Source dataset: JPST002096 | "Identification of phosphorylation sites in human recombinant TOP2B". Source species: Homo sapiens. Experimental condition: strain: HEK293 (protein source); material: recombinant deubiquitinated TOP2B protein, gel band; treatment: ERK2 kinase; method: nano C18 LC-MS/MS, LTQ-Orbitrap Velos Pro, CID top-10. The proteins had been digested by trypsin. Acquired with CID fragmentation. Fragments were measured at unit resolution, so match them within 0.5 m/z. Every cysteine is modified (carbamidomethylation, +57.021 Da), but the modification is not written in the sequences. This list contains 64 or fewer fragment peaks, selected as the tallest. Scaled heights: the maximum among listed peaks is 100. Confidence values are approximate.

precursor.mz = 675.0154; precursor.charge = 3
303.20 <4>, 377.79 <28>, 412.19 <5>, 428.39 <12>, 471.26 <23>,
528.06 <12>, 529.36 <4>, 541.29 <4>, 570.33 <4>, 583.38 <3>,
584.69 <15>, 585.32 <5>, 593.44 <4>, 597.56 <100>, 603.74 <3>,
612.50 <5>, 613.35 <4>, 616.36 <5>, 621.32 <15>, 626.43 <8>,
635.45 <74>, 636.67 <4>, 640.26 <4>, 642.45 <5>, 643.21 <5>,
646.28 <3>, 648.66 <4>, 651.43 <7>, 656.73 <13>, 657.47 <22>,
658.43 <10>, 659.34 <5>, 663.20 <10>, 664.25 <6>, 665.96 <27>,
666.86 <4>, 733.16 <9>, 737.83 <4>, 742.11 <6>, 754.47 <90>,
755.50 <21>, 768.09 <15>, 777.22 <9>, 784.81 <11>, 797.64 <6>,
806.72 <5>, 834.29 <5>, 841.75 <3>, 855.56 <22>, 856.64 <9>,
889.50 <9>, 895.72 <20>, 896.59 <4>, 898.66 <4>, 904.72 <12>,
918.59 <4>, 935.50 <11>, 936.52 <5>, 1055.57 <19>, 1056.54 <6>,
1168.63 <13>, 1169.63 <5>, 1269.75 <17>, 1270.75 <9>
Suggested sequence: SGAPVEGAGEEALTPSVPINK
How sure: 0.99
Mods: none
Explained intensity: 60%
Source protein: DNA topoisomerase 2-beta (TOP2B, Q02880)
Peptide ends: one end was not made by the enzyme
Fragment assignments: 377.79 y7(2+) | 412.19 b5 | 428.39 b10(2+) or y8(2+) | 471.26 y4 | 541.29 b6 | 584.69 b13(2+) or y11(2+) | 626.43 b14-H2O(2+) | 635.45 b14(2+) | 651.43 b8-H2O | 657.47 y6 | 658.43 y6 13C | 733.16 y15-H2O(2+) | 742.11 y15(2+) | 754.47 y7 | 755.50 y7 13C | 768.09 b17-H2O(2+) | 777.22 b17(2+) | 806.72 y16(2+) | 855.56 y8 | 856.64 y8 13C | 895.72 y18-H2O(2+) | 904.72 y18(2+) | 1055.57 b12 | 1056.54 b12 13C | 1168.63 b13 or y11 | 1269.75 b14 | 1270.75 b14 13C